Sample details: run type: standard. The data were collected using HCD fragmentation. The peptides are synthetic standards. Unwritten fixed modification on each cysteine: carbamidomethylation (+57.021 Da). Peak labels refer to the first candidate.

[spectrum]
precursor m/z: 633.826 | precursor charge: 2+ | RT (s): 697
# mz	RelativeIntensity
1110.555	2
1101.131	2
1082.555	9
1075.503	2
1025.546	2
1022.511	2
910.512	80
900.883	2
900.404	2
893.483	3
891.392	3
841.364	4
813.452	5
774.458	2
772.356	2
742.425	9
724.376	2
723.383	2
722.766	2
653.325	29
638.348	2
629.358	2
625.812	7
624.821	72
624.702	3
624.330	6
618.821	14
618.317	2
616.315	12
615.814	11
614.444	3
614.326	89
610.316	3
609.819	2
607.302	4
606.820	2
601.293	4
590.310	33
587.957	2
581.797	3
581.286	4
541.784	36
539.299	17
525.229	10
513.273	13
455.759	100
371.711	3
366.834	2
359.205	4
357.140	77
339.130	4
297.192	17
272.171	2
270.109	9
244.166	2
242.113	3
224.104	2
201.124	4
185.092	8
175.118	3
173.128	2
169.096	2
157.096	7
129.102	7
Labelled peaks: y1 +R (175.118); y2 +P (272.171); y3 +S (359.205); y6 +PAS (614.326); y7 +K (742.425); y7++ (371.711); y8 +A (813.452); y9 +P (910.512); y9++ (455.759); y10 +D (1025.546); y10++ (513.273); y11 +G (1082.555); y11++ (541.784); y12++ +P (590.310); b2 +SP (185.092); b3 +G (242.113); b4 +D (357.140); b6 +PA (525.229); b7 +K (653.325); y9-NH3 (893.483); y12-NH3++ (581.797); b3-H2O (224.104); b4-H2O (339.130); b12-NH3 (1075.503); a2 (157.096); precursor-H2O++ (624.821); int PA (169.096); int PGD (270.109); int PAK (297.192)
Candidate peptides:
1. SPGDPAKPASSPR - very strong, 99%
Bonds covered: 10 of 12; Neutral mass: 1265.637 Da; Order taken from the database: P8-S10